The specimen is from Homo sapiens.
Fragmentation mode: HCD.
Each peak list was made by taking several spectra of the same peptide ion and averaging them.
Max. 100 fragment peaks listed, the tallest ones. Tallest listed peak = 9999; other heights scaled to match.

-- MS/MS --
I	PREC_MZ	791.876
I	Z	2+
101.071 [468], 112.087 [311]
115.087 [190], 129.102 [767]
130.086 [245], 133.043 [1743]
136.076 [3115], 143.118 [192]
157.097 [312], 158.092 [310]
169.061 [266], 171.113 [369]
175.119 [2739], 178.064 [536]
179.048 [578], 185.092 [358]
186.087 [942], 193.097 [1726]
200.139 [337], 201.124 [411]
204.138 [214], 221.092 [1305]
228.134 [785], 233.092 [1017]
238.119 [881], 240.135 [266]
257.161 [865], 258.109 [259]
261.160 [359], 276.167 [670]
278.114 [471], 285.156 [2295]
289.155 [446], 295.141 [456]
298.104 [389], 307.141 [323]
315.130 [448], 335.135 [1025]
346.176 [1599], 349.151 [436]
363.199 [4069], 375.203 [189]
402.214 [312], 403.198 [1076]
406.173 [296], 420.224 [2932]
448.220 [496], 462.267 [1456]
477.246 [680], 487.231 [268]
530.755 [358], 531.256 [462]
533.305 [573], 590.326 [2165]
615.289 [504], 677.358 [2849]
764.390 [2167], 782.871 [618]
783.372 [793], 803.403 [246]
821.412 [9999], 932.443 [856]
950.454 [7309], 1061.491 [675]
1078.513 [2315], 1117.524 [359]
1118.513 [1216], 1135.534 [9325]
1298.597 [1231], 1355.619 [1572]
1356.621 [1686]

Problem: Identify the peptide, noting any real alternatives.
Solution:
* GGIGYGQEGSSGAVSTR: confident

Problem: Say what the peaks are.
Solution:
m/z 175.119: y1
m/z 276.167: y2
m/z 363.199: y3
m/z 462.267: y4
m/z 533.305: y5
m/z 590.326: y6
m/z 677.358: y7
m/z 764.390: y8
m/z 821.412: y9
m/z 950.454: y10
m/z 1078.513: y11
m/z 1135.534: y12
m/z 1298.597: y13
m/z 1355.619: y14
m/z 228.134: b3
m/z 285.156: b4
m/z 448.220: b5
m/z 158.092: y1-17
m/z 346.176: y3-17
m/z 803.403: y9-18
m/z 932.443: y10-18
m/z 1061.491: y11-17
m/z 530.755: y11-18(2+)
m/z 1117.524: y12-18
m/z 1118.513: y12-17
m/z 487.231: b6-18
m/z 615.289: b7-18
m/z 200.139: a3
m/z 257.161: a4
m/z 420.224: a5
m/z 782.871: parent-18(2+)
m/z 143.118: internal GI-28
m/z 171.113: internal GI
m/z 186.087: internal GQ
m/z 193.097: internal GY-28
m/z 221.092: internal GY
m/z 258.109: internal QE
m/z 278.114: internal GYG
m/z 315.130: internal GQE
m/z 349.151: internal YGQ
m/z 406.173: internal GYGQ
m/z 101.071: immonium Q
m/z 112.087: immonium R-17
m/z 136.076: immonium Y
m/z 531.256: y11-18(2+) M+1
m/z 783.372: parent-18(2+) M+1
m/z 1356.621: y14 M+1

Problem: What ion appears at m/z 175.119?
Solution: The peak at m/z 175.119 is y1: the last residue (R), charge 1+.

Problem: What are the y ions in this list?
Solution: y1, y2, y3, y4, y5, y6, y7, y8, y9, y10, y11, y12, y13 and y14.